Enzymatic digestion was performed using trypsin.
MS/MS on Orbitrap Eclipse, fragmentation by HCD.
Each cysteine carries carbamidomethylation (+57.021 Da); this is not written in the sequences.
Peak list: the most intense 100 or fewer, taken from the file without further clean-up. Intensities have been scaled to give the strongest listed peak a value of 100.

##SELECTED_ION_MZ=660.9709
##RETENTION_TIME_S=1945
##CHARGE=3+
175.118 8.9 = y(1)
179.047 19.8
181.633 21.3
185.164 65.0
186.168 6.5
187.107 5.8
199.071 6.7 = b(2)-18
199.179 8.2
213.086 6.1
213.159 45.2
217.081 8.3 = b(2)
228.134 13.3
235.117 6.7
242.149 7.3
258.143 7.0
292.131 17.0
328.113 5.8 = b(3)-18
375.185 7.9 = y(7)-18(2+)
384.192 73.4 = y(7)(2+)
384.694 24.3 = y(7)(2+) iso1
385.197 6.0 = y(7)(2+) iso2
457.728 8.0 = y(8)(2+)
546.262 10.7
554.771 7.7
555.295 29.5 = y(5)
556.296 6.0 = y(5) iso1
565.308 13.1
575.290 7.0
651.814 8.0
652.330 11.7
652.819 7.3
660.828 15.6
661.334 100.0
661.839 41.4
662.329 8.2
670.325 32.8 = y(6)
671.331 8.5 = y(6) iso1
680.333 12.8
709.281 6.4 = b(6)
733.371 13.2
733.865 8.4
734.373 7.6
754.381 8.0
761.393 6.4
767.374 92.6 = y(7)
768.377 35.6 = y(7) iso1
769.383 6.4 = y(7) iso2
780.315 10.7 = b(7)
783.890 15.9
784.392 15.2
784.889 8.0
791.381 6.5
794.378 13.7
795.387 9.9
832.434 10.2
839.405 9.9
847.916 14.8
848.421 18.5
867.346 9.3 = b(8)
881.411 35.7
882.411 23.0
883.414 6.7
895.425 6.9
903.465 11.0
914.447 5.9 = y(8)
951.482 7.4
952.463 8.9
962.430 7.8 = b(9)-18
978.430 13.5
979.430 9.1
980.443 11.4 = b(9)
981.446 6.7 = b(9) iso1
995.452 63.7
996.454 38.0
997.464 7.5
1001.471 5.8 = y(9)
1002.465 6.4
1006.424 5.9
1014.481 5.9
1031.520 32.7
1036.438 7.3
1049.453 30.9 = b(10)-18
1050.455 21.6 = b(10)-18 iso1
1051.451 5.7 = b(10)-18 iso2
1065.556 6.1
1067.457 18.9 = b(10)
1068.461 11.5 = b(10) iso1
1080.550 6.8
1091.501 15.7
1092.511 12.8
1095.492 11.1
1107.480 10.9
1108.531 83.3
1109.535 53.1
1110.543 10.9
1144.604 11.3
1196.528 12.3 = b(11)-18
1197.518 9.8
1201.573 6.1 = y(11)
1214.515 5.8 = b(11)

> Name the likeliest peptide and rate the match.
[Acetyl]-SSEEPHASISFPDGSHVR
Match probability: 99%
Alternatives: none close
Another precursor seems to contribute: VILNSNDYNLR, charge 2, m/z 660.85; its peaks: b(2) 213.159, y(4) 565.308, y(5) 680.333, y(6) 794.378, y(7) 881.411, y(8) 995.452, y(9) 1108.531